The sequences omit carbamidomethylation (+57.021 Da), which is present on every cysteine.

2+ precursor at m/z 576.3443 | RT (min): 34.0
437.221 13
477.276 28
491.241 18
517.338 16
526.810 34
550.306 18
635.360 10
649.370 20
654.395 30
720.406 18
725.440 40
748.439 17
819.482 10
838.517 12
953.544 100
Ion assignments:
517.338  y5
654.395  y6 +H
838.517  y8 +LA
953.544  y9 +D
477.276  y9 2+
526.810  y10 2+ +V
748.439  b7
Ranking:
1. VVDLAHLVASK 99%
Error: +2.6 ppm; Bond coverage: 6 of 10; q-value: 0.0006; Order not shown by the fragments: L4-A5, V8-K11

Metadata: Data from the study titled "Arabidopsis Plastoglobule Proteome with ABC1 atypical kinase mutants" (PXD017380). The sample was obtained from Arabidopsis thaliana. Sample details: strain: Col-0; time: 2.5 weeks growth; medium: soil, 16 hour photoperiod. Digestion: trypsin. MS/MS acquired on Q Exactive.